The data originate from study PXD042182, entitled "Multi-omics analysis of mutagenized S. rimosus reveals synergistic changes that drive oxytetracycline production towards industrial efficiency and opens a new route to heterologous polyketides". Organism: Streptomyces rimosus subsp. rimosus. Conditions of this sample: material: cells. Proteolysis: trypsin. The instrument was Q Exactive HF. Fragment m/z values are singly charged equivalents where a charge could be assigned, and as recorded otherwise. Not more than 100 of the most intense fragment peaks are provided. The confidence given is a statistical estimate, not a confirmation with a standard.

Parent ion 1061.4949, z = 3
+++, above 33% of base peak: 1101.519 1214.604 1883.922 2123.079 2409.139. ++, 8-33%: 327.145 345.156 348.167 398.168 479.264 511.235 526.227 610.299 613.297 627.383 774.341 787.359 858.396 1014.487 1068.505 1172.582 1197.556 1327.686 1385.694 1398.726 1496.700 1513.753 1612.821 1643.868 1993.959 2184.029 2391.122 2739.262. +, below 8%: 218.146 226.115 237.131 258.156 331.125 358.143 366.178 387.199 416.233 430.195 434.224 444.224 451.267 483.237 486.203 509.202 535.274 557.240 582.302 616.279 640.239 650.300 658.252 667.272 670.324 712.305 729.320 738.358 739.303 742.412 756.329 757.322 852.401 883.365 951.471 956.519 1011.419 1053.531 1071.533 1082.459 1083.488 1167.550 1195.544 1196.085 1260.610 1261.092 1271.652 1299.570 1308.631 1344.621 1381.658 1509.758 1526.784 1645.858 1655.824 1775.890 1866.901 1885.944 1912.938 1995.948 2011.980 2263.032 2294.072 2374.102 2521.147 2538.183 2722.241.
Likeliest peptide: GTWVSNEPQGDQPMEQAIISGVAHDTSEAK
ID confidence: 0.99
Monoisotopic mass: 3181.4622 Da
Precursor error: +0.2 ppm
Explained intensity: 55%
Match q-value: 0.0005
Organism: Streptomyces rimosus
Precursor neutral mass: 3181.463 Da
Order taken from the database: G1-W3, S5-N6, P8-Q9, G10-D11, P13-M14, G21-V22, S27-K30
Annotation: 434.224 y4 | 535.274 y5 | 650.300 y6 | 787.359 y7 | 858.396 y8 | 1014.487 y10 | 1101.519 y11 | 1214.604 y12 | 1327.686 y13 | 1398.726 y14 | 1526.784 y15 | 1655.824 y16 | 1883.922 y18 | 2011.980 y19 | 2184.029 y21 | 2409.139 y23 | 2538.183 y24 | 2739.262 y26 | 345.156 b3 | 444.224 b4 | 774.341 b7 | 1299.570 b12 | 1509.758 y15-NH3 | 1866.901 y18-NH3 | 1993.959 y19-H2O | 2294.072 y22-H2O | 2391.122 y23-H2O | 2521.147 y24-NH3 | 1261.092 y24-NH3^2 | 2722.241 y26-NH3 | 327.145 b3-H2O | 756.329 b7-H2O | 757.322 b7-NH3 | 416.233 a4 | 331.125 internal-SNE | 358.143 internal-PME | 398.168 internal-PQGD | 430.195 internal-VSNE | 486.203 internal-QPME | 526.227 internal-PQGDQ | 557.240 internal-PMEQA | 670.324 internal-PMEQAI